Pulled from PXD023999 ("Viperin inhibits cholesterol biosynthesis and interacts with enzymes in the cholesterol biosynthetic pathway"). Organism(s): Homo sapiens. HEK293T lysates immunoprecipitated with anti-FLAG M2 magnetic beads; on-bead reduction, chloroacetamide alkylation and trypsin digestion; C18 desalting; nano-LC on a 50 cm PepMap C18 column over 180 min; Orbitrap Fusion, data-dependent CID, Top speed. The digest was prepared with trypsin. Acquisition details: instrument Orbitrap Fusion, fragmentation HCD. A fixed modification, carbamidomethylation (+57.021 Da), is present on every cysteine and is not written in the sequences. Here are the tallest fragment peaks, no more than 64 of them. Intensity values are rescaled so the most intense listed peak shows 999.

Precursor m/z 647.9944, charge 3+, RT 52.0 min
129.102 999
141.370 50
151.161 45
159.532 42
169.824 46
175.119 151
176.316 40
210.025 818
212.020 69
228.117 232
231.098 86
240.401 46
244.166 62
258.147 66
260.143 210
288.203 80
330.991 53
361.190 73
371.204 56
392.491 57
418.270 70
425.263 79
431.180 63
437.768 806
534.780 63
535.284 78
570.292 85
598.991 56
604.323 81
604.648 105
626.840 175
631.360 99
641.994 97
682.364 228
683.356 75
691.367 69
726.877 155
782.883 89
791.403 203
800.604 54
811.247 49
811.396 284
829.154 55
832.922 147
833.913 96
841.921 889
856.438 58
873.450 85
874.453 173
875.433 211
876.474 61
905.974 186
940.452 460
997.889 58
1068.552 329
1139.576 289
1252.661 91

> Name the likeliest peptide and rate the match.
MKTEAELAKEEQEHLR
Est. probability: 99%

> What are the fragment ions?
175.119 y1; 231.098 int TE; 258.147 int KE; 260.143 b2; 288.203 y2; 361.190 b3; 425.263 y3; 431.180 int TEAE; 534.780 y8++; 535.284 y8++ M+1; 570.292 y9++; 626.840 y10++; 641.994 p-H2O+++; 682.364 y5; 691.367 y11++; 726.877 y12++; 782.883 y13-NH3++; 791.403 y13++; 811.396 y6; 832.922 y14-H2O++; 841.921 y14++; 856.438 b8-H2O; 875.433 b15-H2O++; 905.974 y15++; 940.452 y7; 1068.552 y8; 1139.576 y9; 1252.661 y10

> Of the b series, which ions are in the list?
b2 and b3.